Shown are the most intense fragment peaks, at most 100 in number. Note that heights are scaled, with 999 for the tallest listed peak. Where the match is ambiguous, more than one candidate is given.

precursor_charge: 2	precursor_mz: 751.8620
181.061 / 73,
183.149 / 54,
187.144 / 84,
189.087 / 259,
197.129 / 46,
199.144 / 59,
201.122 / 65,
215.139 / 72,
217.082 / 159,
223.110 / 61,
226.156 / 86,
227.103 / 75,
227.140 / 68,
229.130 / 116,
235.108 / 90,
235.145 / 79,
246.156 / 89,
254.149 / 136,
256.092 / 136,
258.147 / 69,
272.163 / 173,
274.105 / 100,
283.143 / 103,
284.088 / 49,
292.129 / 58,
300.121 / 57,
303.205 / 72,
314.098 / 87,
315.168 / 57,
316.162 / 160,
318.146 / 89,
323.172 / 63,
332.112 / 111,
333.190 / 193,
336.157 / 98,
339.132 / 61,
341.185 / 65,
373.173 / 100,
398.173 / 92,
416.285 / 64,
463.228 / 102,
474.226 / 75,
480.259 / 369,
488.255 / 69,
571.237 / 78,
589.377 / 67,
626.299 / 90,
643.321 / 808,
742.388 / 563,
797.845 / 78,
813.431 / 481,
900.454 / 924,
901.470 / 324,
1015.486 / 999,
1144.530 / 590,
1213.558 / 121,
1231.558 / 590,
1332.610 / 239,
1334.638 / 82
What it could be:
#1 LSAQ[Deamidated]SN[Deamidated]SNNIEPAR: low, 55%
#2 LSASQ[Deamidated]N[Deamidated]SNNIEPAR: very low, 5%
Two adjacent residues could be the other way round.
Observed mass: 1501.709 Da
Fragment annotation, assuming the first: b2 = 201.122; y2-NH3 = 229.130; y2 = 246.156; b3-H2O = 254.149; b3 = 272.163; internal Q[Deamidated]SN[Deamidated]-H2O = 314.098; internal Q[Deamidated]SN[Deamidated] = 332.112; y7 = 813.431; y8 = 900.454; y9 = 1015.486; y11-H2O = 1213.558; y11 = 1231.558

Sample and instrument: The protein sample was treated with trypsin for digestion. Acquisition details: instrument Q Exactive, fragmentation HCD.